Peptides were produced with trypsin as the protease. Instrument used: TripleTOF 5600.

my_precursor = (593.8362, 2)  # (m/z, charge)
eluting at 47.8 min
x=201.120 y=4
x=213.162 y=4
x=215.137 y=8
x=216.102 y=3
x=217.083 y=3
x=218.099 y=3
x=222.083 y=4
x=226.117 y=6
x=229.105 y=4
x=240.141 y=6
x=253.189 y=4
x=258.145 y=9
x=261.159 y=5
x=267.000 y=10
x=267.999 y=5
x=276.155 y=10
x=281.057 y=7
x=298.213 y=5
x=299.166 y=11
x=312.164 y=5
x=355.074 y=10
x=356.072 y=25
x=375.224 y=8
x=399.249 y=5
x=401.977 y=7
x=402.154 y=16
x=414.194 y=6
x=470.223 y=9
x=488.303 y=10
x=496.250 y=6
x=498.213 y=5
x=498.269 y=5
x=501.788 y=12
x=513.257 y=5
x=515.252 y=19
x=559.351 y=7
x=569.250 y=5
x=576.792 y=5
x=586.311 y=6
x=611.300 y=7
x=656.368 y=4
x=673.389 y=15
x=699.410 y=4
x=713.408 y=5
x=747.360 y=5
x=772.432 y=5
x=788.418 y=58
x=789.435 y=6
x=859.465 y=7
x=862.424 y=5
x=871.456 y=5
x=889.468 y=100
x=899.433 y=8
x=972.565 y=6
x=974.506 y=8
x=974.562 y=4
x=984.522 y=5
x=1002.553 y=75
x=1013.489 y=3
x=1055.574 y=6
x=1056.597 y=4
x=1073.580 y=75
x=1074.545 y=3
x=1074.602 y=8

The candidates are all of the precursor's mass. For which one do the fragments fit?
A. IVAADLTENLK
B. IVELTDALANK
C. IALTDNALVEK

Selected: C, IALTDNALVEK.

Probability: 99%
What each peak is:
  213.162 int(LV)
  215.137 int(LT)
  217.083 int(TD)
  258.145 y2-H2O
  276.155 y2
  298.213 b3
  375.224 y3
  488.303 y4
  559.351 y5
  611.300 b6-NH3
  656.368 y6-NH3
  673.389 y6
  788.418 y7
  871.456 y8-H2O
  889.468 y8
  984.522 y9-H2O
  1002.553 y9
  1055.574 y10-H2O
  1073.580 y10